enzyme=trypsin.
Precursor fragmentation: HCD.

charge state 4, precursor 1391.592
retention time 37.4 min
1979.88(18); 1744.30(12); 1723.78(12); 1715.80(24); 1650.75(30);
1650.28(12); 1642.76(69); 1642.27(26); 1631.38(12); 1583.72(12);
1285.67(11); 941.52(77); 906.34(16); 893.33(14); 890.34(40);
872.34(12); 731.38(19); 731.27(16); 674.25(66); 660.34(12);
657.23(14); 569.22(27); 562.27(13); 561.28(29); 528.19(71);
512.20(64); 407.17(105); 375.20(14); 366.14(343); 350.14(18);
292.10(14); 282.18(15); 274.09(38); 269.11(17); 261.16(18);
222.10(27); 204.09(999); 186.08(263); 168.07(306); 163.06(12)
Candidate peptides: unidentified